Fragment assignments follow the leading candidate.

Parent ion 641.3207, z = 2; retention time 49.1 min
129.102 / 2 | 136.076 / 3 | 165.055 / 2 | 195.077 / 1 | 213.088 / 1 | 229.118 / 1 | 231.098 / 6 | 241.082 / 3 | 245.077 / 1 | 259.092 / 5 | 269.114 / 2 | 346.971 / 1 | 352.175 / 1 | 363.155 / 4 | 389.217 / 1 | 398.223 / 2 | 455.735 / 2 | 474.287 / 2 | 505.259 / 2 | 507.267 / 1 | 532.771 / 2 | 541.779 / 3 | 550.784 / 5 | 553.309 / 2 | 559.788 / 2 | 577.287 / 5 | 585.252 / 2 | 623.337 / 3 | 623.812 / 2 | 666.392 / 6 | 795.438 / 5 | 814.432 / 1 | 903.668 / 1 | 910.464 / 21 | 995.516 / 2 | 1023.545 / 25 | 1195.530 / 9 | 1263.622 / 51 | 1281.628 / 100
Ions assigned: 269.11 -> y_2 +SY; 553.31 -> y_4 +RK; 666.39 -> y_5 +I; 795.44 -> y_6 +E; 398.22 -> y_6^2+; 910.46 -> y_7 +D; 455.74 -> y_7^2+; 1023.55 -> y_8 +I; 259.09 -> b_2 +EE; 507.27 -> b_8^2+; 550.78 -> b_9^2+ +S; 389.22 -> y_6-18^2+; 241.08 -> b_2-18; 995.52 -> b_8-18; 541.78 -> b_9-18^2+; 231.10 -> a_2; 1281.63 -> precursor; 136.08 -> imm. Y
Suggested sequence: EEIDEIRKSY
Certainty: confident
Modified residues: none; Precursor mass error: +1.6 ppm; Explained intensity: 66%; Backbone bonds with an ion: 7 of 9; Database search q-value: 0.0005; Species: Homo sapiens; Measured neutral mass: 1280.627 Da; Order taken from the database: R7-K8

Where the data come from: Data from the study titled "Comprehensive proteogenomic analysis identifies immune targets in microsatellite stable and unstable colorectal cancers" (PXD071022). Taxon: Homo sapiens. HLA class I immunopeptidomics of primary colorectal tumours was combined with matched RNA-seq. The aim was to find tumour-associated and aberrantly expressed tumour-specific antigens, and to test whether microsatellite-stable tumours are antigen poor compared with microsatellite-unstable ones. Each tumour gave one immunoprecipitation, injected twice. Conditions of this sample: material: primary tumor tissue (colon); clinical group: colorectal signet ring cell carcinoma; extract: HLA class I peptides (W6/32 immunoprecipitation). Keep in mind that nobody digested this sample with a protease before measuring it. Instrument used: Orbitrap Ascend.